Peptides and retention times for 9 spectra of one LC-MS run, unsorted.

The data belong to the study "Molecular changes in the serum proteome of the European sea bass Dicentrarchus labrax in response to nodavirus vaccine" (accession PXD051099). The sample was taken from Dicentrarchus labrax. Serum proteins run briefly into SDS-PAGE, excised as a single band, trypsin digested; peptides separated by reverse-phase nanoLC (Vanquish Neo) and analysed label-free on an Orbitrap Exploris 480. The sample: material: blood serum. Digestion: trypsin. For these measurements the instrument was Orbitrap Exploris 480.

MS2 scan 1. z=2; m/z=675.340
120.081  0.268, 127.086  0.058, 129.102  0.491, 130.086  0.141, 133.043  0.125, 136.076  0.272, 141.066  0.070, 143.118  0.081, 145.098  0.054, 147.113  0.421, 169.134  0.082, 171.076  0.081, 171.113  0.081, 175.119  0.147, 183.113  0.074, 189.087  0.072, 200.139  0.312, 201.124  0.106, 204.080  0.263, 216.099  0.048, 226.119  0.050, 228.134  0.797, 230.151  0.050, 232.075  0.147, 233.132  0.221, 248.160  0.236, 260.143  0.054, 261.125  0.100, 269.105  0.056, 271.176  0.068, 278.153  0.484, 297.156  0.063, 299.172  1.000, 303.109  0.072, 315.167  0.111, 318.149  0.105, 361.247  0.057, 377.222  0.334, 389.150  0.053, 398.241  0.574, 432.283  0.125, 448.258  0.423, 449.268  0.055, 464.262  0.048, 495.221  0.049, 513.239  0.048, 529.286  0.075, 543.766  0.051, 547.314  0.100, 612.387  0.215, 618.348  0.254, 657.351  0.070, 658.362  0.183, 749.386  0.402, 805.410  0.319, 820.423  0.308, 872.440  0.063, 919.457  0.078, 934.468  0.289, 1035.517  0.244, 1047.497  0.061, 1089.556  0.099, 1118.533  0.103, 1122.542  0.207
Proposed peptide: GGLSTNAMAN(deam)AITK
Confidence in the match: confident, 99%
Annotated peaks: y1-H2O (129.102), y1-NH3 (130.086), y1 (147.113), a3 (200.139), b3 (228.134), y2-H2O (230.151), y2 (248.160), b4-H2O (297.156), b4 (315.167), y3 (361.247), internal-AMAN(deam) (389.150), y4 (432.283), y5 (547.314), y6 (618.348), y7 (749.386), y8 (820.423), y9 (934.468), y10 (1035.517), y11 (1122.542)
Retention time: 50.0 min

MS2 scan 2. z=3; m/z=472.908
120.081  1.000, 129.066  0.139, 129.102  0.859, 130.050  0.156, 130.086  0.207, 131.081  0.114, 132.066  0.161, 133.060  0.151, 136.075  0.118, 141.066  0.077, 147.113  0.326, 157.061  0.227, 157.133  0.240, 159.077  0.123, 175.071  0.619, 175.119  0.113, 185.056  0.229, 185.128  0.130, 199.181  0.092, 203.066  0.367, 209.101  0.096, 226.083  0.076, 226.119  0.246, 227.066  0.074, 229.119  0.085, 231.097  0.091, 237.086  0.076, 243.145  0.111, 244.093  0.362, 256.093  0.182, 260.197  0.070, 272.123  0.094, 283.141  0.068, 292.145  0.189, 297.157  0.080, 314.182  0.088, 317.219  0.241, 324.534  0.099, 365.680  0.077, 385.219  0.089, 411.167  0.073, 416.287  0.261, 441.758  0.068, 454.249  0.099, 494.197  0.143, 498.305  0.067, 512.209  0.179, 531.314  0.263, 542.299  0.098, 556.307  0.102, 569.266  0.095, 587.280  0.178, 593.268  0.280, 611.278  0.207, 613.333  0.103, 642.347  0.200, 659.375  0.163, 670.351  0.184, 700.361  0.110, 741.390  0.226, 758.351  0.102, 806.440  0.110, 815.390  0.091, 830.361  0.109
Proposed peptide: SDAHTVFQN(deam)VGLK
Confidence in the match: confident, 98%
Annotated peaks: immonium F (120.081), y1-H2O (129.102), y1-NH3 (130.086), y1 (147.113), a2 (175.071), b2-H2O (185.056), b2 (203.066), internal-QN(deam) (244.093), b3-H2O (256.093), y2 (260.197), internal-N(deam)VG (272.123), y3 (317.219), y4 (416.287), b5-H2O (494.197), b5 (512.209), y5 (531.314), b6-H2O (593.268), b6 (611.278), y6-NH3 (642.347), y6 (659.375), b7 (758.351), y7 (806.440)
Retention time: 50.4 min

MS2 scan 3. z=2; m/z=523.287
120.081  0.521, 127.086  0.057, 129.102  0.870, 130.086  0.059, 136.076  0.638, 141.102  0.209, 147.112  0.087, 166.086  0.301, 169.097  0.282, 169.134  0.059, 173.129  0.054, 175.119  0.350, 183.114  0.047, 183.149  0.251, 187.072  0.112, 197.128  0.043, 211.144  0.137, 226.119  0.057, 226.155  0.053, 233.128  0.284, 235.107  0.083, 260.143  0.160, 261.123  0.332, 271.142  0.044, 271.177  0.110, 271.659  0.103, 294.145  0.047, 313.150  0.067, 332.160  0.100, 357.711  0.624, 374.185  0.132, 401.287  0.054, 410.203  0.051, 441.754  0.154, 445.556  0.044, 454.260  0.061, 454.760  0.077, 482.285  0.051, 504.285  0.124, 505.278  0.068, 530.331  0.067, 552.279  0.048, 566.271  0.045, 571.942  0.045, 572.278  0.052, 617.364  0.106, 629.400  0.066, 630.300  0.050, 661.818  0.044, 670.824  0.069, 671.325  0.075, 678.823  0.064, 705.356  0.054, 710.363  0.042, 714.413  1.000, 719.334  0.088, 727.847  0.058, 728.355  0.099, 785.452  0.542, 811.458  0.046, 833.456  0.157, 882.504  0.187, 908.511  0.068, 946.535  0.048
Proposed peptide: YPAPIETVR
Confidence in the match: confident, 99%
Annotated peaks: immonium Y (136.076), internal-PA-CO (141.102), internal-PA (169.097), y1 (175.119), internal-PI-CO (183.149), internal-PI (211.144), a2 (233.128), b2 (261.123), b3 (332.160), y6++ (357.711), y8++ (441.754), y5 (617.364), y6 (714.413), y7 (785.452), y8 (882.504)
Retention time: 39.6 min

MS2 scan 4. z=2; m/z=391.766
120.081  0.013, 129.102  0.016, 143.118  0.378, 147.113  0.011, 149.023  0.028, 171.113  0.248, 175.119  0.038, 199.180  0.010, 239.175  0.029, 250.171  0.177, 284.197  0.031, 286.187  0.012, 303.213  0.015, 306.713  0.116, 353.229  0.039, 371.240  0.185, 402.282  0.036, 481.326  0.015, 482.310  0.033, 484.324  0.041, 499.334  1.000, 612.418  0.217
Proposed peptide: GLLPVRK
Confidence in the match: confident, 99%
Annotated peaks: y1-H2O (129.102), a2 (143.118), y1 (147.113), b2 (171.113), y4++ (250.171), b3 (284.197), y2-NH3 (286.187), y2 (303.213), y5++ (306.713), internal-PVR (353.229), y3 (402.282), y4-H2O (481.326), y4-NH3 (482.310), y4 (499.334), y5 (612.418)
Retention time: 51.4 min

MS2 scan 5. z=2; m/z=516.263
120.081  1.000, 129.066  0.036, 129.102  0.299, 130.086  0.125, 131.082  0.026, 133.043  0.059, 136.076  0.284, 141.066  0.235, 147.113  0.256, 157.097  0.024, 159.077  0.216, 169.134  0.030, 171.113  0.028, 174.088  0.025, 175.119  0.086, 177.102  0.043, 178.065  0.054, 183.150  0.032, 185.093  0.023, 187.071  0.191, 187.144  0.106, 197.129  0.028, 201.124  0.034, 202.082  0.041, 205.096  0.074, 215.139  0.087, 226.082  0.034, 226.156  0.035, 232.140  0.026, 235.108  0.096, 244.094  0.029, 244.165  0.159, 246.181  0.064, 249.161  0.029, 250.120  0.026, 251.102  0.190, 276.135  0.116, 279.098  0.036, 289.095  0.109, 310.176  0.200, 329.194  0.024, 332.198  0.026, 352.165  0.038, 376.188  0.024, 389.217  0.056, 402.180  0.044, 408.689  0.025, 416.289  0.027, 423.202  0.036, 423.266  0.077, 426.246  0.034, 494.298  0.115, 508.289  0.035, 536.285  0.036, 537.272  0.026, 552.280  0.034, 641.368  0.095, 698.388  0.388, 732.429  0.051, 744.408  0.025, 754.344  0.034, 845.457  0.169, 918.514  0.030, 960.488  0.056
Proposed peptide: ADFGFALYK
Confidence in the match: confident, 99%
Annotated peaks: immonium F (120.081), y1-H2O (129.102), y1-NH3 (130.086), immonium Y (136.076), y1 (147.113), a2 (159.077), internal-FG-CO (177.102), b2 (187.071), internal-FG (205.096), internal-GFA (276.135), y2 (310.176), internal-FAL (332.198), internal-FGF (352.165), internal-GFAL (389.217), internal-FGFA (423.202), y4 (494.298), y5 (641.368), y6 (698.388), y7 (845.457), y8 (960.488)
Retention time: 70.7 min

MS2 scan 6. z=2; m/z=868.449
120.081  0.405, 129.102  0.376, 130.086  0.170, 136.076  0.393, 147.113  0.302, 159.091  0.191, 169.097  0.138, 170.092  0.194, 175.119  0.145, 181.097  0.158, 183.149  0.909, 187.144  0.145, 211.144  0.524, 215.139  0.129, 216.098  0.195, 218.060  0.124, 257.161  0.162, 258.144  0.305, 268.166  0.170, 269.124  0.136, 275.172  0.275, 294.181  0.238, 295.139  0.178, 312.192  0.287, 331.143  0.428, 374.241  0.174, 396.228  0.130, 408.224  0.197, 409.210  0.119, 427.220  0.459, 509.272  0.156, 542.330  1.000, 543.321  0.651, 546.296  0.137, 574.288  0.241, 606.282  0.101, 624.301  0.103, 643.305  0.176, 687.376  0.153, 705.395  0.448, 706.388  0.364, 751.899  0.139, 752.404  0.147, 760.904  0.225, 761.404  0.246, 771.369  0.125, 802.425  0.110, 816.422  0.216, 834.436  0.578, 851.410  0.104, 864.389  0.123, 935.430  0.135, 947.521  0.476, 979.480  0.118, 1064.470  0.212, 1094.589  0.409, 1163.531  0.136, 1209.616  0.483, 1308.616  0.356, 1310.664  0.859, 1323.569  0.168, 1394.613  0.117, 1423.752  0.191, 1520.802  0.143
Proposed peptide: GGTPLTDFIQ(deam)YPAVQK
Confidence in the match: confident, 99%
Annotated peaks: immonium F (120.081), y1-H2O (129.102), y1-NH3 (130.086), immonium Y (136.076), y1 (147.113), internal-PA (169.097), internal-PL-CO (183.149), internal-LT-CO (187.144), internal-PL (211.144), internal-LT (215.139), b3 (216.098), y2-H2O (257.161), y2-NH3 (258.144), internal-PAV (268.166), y2 (275.172), internal-TPL-H2O (294.181), b4-H2O (295.139), internal-TPL (312.192), y3 (374.241), b5-H2O (408.224), internal-PLTD (427.220), b6-H2O (509.272), y5 (542.330), internal-PLTDF (574.288), b7-H2O (624.301), internal-PLTDFI (687.376), y6 (705.395), y13-H2O++ (751.899), y13-H2O++ isotope (752.404), y13++ (760.904), y13++ isotope (761.404), b8-H2O (771.369), y14-H2O++ (802.425), y7 (834.436), y8 (947.521), y9 (1094.589), y10 (1209.616), y11 (1310.664), y12 (1423.752), y13 (1520.802)
Retention time: 82.2 min

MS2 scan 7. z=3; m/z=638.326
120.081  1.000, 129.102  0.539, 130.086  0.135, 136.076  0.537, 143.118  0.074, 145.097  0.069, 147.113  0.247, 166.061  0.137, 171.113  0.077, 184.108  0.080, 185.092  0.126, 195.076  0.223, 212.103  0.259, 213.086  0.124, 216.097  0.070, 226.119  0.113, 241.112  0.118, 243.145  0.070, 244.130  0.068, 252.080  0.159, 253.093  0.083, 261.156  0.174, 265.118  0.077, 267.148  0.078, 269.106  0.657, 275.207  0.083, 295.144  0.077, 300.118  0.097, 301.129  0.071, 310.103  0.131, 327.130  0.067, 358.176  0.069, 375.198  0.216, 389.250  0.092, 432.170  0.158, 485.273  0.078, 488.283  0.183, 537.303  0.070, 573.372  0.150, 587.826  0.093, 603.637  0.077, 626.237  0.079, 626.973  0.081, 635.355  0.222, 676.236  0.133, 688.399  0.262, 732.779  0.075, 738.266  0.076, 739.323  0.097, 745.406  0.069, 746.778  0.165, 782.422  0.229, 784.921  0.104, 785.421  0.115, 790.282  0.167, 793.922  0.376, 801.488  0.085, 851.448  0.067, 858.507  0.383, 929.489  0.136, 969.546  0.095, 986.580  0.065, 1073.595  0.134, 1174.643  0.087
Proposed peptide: NPDPSDLTSQGLDALNKK
Confidence in the match: confident, 99%
Annotated peaks: y1-H2O (129.102), y1-NH3 (130.086), y1 (147.113), a2 (184.108), b2-NH3 (195.076), b2 (212.103), y2 (275.207), internal-DPS (300.118), b3-NH3 (310.103), b3 (327.130), y3 (389.250), y9-NH3++ (485.273), y10++ (537.303), y5 (573.372), y11++ (587.826), b6 (626.237), y12-H2O++ (635.355), y6 (688.399), b7 (739.323), y15-H2O++ (784.921), y15-H2O++ isotope (785.421), y15++ (793.922), y7 (801.488), y8 (858.507), y9-NH3 (969.546), y10 (1073.595), y11 (1174.643)
Retention time: 62.1 min

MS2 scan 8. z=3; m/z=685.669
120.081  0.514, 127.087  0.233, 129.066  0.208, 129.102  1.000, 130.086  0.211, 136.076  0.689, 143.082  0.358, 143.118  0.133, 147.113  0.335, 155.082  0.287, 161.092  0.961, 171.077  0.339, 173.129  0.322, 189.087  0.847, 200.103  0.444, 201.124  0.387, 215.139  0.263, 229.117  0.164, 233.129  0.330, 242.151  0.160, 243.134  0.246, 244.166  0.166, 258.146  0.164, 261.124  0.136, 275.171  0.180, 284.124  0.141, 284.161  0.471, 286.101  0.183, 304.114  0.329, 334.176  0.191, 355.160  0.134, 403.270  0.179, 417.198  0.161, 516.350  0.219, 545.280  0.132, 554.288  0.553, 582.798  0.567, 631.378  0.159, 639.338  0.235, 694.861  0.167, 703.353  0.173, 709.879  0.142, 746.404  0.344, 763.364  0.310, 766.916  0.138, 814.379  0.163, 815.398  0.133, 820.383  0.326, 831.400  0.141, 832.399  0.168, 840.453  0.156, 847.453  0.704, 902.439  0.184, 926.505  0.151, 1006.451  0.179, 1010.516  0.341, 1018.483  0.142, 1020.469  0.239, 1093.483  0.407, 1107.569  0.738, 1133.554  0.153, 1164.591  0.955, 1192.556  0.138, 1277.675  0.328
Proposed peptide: STDIIYGLVSWGDQC(cam)GRK
Confidence in the match: confident, 99%
Annotated peaks: y1-H2O (129.102), y1-NH3 (130.086), immonium Y (136.076), y1 (147.113), a2 (161.092), b2-H2O (171.077), b2 (189.087), b3-H2O (286.101), b3 (304.114), internal-IYG (334.176), b4 (417.198), y8 (1006.451), y9 (1093.483), y10 (1192.556)
Retention time: 79.8 min

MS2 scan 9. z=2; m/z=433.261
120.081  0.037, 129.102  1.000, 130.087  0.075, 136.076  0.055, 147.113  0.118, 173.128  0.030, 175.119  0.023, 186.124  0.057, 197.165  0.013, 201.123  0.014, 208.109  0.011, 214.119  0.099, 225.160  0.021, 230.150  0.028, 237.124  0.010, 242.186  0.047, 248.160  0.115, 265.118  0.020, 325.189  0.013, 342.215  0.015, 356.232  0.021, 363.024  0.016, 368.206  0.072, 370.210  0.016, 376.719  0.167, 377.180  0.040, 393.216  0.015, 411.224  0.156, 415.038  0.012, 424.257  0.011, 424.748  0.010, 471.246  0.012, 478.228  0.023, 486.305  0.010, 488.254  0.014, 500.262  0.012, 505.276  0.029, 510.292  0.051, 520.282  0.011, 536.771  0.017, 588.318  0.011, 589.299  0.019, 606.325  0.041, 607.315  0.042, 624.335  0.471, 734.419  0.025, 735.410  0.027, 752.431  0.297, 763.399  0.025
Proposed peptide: IKNVYTK
Confidence in the match: confident, 99%
Annotated peaks: y1-H2O (129.102), y1-NH3 (130.087), immonium Y (136.076), y1 (147.113), internal-NV-CO (186.124), internal-NV (214.119), b2-NH3 (225.160), y2-H2O (230.150), internal-YT-CO (237.124), b2 (242.186), y2 (248.160), internal-YT (265.118), internal-KNV (342.215), b3 (356.232), y6-NH3++ (368.206), y6++ (376.719), internal-NVY (377.180), y3-H2O (393.216), y3 (411.224), prec-H2O++ (424.257), prec-NH3++ (424.748), internal-NVYT (478.228), internal-KNVY (505.276), y4 (510.292), y5-H2O (606.325), y5 (624.335), y6-H2O (734.419), y6-NH3 (735.410), y6 (752.431)
Retention time: 33.2 min